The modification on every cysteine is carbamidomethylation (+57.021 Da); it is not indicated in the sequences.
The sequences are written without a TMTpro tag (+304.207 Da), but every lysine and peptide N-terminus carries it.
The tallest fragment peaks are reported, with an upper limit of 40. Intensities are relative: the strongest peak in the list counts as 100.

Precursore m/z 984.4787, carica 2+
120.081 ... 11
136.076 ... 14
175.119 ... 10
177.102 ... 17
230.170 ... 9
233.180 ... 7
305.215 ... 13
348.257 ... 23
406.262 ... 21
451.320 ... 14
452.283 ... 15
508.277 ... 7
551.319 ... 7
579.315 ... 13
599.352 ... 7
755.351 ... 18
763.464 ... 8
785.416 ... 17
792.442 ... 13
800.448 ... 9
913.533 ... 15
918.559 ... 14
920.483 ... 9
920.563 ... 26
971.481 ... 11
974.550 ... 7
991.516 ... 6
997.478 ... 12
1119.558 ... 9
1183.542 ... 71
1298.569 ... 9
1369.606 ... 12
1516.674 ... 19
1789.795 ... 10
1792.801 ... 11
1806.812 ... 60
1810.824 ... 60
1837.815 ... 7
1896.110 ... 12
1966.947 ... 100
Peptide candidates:
- FFADGELESMGFSAR - 99%
Modifications: only the fixed ones
Calculated monoisotopic mass: 1966.9420 Da
Backbone bonds with an ion: 7 of 14
Protein: Neuropilin and tolloid-like protein 1 (Neto1, D4AAD6)
Residues: 137-151
Order taken from the database: G5-E6, L7-E8, S9-A14
Matched peaks:
120.081	F immonium
175.119	y1
305.215	intact tag
452.283	b1
599.352	b2
755.351	y7
785.416	b4
971.481	b6
997.478	y9
1183.542	y11
1298.569	y12
1369.606	y13
1516.674	y14

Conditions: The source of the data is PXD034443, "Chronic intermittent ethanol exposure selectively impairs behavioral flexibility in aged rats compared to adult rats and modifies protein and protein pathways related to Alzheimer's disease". The biological source of the sample is Rattus norvegicus. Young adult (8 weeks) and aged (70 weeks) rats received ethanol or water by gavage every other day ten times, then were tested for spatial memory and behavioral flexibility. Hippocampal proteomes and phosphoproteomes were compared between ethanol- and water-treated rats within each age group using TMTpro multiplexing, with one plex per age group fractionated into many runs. Sample details: material: hippocampus; time: aged (70 weeks old at start); tmt mix: ethanol gavage and water gavage rats; fraction: 3. Proteins were digested with trypsin. The experiment used Q Exactive HF as its mass spectrometer.